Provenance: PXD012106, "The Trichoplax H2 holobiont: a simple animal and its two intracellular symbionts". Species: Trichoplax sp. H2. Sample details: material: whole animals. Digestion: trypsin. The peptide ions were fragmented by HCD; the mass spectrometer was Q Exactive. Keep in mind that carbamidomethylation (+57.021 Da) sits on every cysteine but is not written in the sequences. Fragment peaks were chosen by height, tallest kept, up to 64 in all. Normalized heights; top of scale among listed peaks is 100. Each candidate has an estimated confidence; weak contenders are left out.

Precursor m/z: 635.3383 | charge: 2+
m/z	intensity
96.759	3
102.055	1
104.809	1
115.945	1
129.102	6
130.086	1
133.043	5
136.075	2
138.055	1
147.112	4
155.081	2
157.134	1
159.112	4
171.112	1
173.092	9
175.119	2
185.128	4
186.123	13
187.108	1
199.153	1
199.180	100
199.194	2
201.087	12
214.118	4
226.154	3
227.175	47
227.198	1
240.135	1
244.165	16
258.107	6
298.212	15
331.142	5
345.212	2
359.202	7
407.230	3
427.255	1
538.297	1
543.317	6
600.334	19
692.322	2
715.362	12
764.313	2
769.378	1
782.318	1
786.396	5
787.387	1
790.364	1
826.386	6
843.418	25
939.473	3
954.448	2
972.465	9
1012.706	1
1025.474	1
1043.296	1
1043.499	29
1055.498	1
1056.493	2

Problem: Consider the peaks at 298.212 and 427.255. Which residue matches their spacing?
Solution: Subtraction gives 129.043, which matches the residue mass of glutamate (E) (129.043).

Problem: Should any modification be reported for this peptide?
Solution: Yes, it bears deamidation on N7.

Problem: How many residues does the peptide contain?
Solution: A total of 13 residues.

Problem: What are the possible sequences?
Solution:
#1 IIAEGAN(deam)GPTTPK [99%]

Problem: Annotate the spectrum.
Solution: 199.18 -> a2, 227.18 -> b2, 1043.50 -> y11, 843.42 -> y9, 600.33 -> y6, 244.17 -> y2, 298.21 -> b3, 715.36 -> y7, 201.09 -> AE internal, 173.09 -> AE-28 internal, 972.47 -> y10, 543.32 -> y5, 129.10 -> y1-18, 258.11 -> AEG internal, 826.39 -> y9-17, 786.40 -> y8, 185.13 -> IA internal, 147.11 -> y1, 226.15 -> y2-18, 954.45 -> y10-18, 345.21 -> y3, 155.08 -> GP internal, 157.13 -> IA-28 internal, 130.09 -> y1-17, 427.26 -> b4, 769.38 -> y8-17, 102.06 -> immonium E

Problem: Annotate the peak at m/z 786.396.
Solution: m/z 786.396 corresponds to y8, i.e. the last 8 residues (ANGPTTPK), charge 1+.

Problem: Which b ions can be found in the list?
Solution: b2, b3 and b4.